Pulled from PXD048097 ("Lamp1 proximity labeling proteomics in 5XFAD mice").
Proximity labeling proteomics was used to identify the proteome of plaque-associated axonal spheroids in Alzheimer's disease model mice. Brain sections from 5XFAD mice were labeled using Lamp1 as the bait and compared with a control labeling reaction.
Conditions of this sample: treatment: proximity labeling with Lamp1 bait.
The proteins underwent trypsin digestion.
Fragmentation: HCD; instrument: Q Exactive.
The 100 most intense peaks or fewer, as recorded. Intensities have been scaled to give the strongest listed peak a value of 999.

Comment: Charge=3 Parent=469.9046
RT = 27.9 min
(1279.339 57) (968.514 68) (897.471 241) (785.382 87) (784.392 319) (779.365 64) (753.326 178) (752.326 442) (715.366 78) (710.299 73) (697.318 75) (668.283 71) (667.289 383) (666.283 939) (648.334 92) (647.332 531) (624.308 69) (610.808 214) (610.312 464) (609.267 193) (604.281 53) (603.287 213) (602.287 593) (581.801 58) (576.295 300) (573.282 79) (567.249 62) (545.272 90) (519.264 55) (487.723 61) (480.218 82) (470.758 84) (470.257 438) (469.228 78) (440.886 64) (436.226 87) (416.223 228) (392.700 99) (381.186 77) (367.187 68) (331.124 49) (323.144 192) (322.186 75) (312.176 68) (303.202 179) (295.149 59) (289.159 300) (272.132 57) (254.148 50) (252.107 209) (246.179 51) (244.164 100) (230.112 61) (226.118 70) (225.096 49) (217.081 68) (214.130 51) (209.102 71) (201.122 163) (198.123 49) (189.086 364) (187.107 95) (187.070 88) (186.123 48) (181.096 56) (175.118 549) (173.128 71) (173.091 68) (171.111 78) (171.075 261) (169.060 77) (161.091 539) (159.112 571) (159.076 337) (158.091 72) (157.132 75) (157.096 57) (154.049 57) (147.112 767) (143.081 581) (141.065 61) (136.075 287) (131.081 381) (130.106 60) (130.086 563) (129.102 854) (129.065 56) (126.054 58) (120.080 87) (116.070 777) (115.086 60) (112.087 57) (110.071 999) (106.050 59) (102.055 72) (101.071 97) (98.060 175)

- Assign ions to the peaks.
  147.112 -> y1, 246.179 -> y2, 303.202 -> y3, 576.295 -> y6, 647.332 -> y7, 784.392 -> y8, 392.700 -> y8++, 897.471 -> y9, 968.514 -> y10, 581.801 -> y12++, 610.312 -> y13++, 189.086 -> b2, 624.308 -> b7, 381.186 -> b8++, 129.102 -> y1-H2O, 130.086 -> y1-NH3, 573.282 -> y12-NH3++, 171.075 -> b2-H2O, 161.091 -> a2, 252.107 -> int. GGH, 322.186 -> int. HAL, 323.144 -> int. GGHA, 331.124 -> int. GSEG, 102.055 -> imm(E), 110.071 -> imm(H), 130.106 -> y1-H2O 13C, 648.334 -> y7 13C

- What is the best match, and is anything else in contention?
  STGGHALHAGSEGVK
Est. probability: 99%
Alternatives: n/a